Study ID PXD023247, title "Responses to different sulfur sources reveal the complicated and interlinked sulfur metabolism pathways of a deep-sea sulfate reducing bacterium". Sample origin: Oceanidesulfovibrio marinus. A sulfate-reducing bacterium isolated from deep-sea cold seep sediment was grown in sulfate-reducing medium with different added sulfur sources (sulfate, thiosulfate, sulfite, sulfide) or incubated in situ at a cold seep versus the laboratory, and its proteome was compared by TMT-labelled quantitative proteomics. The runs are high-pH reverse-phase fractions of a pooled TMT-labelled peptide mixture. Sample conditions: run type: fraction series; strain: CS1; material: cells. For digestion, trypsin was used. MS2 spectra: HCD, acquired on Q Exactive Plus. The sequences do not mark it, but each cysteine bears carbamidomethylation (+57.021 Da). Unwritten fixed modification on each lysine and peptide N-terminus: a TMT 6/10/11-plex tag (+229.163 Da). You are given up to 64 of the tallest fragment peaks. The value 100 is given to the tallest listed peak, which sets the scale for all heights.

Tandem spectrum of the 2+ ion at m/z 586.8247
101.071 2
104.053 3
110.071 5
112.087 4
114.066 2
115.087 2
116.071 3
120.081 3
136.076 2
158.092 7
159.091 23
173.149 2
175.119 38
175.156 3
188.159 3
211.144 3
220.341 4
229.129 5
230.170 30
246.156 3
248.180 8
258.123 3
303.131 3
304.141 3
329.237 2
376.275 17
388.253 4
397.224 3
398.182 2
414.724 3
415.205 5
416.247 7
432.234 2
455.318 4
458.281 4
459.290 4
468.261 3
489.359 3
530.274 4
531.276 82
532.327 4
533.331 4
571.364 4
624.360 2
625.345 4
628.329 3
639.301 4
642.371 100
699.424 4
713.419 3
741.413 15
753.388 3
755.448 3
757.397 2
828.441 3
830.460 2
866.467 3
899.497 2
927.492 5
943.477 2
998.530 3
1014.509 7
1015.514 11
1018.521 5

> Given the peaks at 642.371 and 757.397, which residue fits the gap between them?
Subtraction gives 115.026, which matches the residue mass of aspartate (D) (115.027).

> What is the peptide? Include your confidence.
1. WDPLWAR 0.99

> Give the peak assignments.
y1 175.119 | y2 246.156 | y3 432.234 | y5 642.371 | y6 757.397 | b1 416.247 | b2 531.276 | b3 628.329 | b4 741.413 | b5 927.492 | b6 998.530 | y1-NH3 158.092 | y2-NH3 229.129 | y3-NH3 415.205 | y5-NH3 625.345 | a1 388.253 | a4 713.419 | a5 899.497 | int. PL 211.144 | int. WA 258.123 | int. PLW 397.224 | int. PLWA 468.261 | R-NH3 immonium 112.087 | W immonium 159.091 | whole tag 230.170

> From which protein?
ABC transporter substrate-binding protein (E8L03_00480, A0ABX6NA68), residues 142 to 148 (shared; other genes: 1).

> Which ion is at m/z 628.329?
What appears at m/z 628.329 is b3, namely the first 3 residues (WDP), charge 1+.